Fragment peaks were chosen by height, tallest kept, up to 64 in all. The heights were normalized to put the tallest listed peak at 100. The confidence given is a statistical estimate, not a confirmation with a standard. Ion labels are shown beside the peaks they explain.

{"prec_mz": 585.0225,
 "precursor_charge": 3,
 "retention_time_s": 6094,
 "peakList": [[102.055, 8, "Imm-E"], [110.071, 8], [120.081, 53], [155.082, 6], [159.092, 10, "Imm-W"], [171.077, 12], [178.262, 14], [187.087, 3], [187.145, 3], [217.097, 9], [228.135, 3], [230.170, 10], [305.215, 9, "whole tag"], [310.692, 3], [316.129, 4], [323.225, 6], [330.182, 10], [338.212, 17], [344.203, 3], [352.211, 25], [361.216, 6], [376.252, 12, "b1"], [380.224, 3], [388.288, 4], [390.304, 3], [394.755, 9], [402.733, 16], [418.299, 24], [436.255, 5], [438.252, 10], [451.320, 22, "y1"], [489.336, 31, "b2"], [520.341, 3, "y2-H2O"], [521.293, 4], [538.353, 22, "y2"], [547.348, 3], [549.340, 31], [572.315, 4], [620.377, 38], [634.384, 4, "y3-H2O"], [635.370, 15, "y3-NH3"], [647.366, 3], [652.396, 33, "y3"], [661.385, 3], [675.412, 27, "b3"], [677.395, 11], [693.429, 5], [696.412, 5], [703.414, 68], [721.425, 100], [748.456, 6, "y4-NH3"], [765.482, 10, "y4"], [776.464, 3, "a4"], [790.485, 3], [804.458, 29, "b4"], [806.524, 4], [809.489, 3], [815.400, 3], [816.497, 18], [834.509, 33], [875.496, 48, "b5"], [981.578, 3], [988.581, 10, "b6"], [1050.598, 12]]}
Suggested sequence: (+304.21)-ALWEALLNSK(+304.21)
Match probability: 0.99
Modified residues: a TMTpro tag on the N-terminus and a TMTpro tag on K10
Formula: C69[13C]14H135N15[15N]4O21
Calculated monoisotopic mass: 1752.0431 Da
Mass error: +1.5 ppm
Share of listed intensity explained: 33%
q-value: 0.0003
Taxon: Mus musculus
Measured neutral mass: 1752.046 Da
Stretches of unproven order: none

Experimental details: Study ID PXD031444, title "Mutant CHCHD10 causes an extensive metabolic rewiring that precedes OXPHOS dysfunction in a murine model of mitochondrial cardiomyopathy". The sample material stems from Mus musculus. Experimental condition: material: heart. Proteolytic enzyme: trypsin. The measurements used Orbitrap Fusion Lumos as the mass spectrometer and HCD for fragmentation.